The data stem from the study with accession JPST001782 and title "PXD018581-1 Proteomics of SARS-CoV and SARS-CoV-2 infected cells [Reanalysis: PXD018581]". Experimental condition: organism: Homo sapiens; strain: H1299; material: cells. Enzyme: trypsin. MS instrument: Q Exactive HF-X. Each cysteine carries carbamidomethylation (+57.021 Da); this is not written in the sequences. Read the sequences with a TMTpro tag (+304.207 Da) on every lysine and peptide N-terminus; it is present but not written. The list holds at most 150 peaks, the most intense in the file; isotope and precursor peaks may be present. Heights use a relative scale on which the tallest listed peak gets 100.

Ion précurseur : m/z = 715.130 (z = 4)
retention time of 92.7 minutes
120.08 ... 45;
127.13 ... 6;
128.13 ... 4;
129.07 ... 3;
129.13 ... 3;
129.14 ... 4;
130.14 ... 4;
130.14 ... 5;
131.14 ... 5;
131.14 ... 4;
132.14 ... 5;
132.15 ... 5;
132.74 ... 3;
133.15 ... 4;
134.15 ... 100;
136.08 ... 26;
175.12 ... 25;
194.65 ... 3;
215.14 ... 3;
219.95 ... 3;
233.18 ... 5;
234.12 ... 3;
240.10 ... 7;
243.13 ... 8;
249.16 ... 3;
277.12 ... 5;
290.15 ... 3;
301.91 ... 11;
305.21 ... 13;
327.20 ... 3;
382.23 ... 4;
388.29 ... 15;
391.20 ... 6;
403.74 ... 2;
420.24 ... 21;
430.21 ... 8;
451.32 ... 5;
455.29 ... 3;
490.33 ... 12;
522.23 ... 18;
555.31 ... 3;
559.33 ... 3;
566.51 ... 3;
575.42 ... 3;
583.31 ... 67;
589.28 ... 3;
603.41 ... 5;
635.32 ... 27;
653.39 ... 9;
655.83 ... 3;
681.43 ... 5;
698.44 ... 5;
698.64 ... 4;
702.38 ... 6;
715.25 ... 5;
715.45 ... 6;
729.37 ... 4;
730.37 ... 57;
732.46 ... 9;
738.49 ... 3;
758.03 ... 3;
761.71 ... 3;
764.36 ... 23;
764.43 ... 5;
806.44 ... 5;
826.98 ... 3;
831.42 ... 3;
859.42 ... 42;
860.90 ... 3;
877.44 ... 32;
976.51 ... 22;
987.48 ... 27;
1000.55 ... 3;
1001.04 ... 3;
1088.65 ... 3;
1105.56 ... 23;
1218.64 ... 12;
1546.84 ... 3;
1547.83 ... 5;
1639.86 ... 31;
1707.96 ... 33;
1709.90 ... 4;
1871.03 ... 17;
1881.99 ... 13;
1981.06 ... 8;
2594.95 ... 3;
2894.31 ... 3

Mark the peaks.
120.08 [immonium F] | 127.13 [reporter ion] | 128.13 [reporter ion] | 129.13 [reporter ion] | 129.14 [reporter ion] | 130.14 [reporter ion] | 130.14 [reporter ion] | 131.14 [reporter ion] | 131.14 [reporter ion] | 132.14 [reporter ion] | 132.15 [reporter ion] | 133.15 [reporter ion] | 134.15 [reporter ion] | 136.08 [immonium Y] | 175.12 [y1] | 215.14 [internal-IE-CO] | 243.13 [internal-IE] | 277.12 [internal-FE] | 290.15 [y2] | 305.21 [whole tag] | 391.20 [y3] | 420.24 [b1] | 455.29 [internal-IEVI] | 490.33 [internal-GK] | 522.23 [y4] | 555.31 [a2] | 583.31 [b2] | 603.41 [internal-GKI] | 635.32 [y5] | 653.39 [internal-YGK] | 702.38 [a3] | 730.37 [b3] | 732.46 [internal-GKIE] | 764.36 [y6] | 831.42 [a4] | 859.42 [b4] | 877.44 [y7] | 976.51 [y8] | 987.48 [b5] | 1105.56 [y9] | 1218.64 [y10] | 1639.86 [b8] | 1707.96 [y12] | 1871.03 [y13] | 1881.99 [b10] | 1981.06 [b11]

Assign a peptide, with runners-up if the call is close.
DYFEQYGKIEVIEIMTDR
Confidence: 99%

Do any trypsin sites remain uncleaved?
The number of missed sites is 1: after K8.

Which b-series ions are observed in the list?
b1, b2, b3, b4, b5, b8, b10 and b11.

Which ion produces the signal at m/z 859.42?
The peak at m/z 859.42 is assigned to b4, which represents the first 4 residues (DYFE), charge 1+.

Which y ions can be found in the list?
y1, y2, y3, y4, y5, y6, y7, y8, y9, y10, y12 and y13.